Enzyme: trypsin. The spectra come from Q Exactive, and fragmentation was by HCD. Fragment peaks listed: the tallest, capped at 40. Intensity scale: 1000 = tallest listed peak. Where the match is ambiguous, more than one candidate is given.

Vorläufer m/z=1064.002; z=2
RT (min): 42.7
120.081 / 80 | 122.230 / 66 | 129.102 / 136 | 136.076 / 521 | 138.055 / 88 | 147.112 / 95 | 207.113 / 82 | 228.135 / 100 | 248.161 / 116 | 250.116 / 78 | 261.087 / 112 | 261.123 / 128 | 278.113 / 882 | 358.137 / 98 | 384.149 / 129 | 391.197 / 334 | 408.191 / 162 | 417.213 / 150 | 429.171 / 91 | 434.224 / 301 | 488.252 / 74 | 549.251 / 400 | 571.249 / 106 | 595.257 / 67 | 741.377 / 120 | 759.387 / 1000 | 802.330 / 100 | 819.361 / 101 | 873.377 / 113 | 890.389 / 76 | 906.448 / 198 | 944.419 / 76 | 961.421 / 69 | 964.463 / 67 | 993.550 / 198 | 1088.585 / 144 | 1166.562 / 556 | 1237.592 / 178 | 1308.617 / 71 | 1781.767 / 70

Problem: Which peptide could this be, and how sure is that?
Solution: YNLAGDNAAAPYFPLN[Deamidated]GETK [very strong]

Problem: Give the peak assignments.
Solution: 120.08: imm F, 129.10: y1-H2O, 136.08: imm Y, 147.11: y1, 228.14: internal-NL, 248.16: y2, 250.12: a2, 261.09: b2-NH3, 261.12: internal-PY, 278.11: b2, 358.14: internal-AGDN, 391.20: b3, 408.19: internal-PYF, 434.22: y4, 549.25: y5, 741.38: y7-H2O, 759.39: y7, 802.33: b8-NH3, 819.36: b8, 873.38: b9-NH3, 890.39: b9, 906.45: y8, 944.42: b10-NH3, 961.42: b10, 1166.56: y10, 1237.59: y11

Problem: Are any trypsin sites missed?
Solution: It has none.

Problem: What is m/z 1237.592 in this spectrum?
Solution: The peak at m/z 1237.592 is y11: the last 11 residues (APYFPLNGETK), charge 1+.

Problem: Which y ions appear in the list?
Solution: y1, y2, y4, y5, y7, y8, y10 and y11.

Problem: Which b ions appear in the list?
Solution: b2, b3, b8, b9 and b10.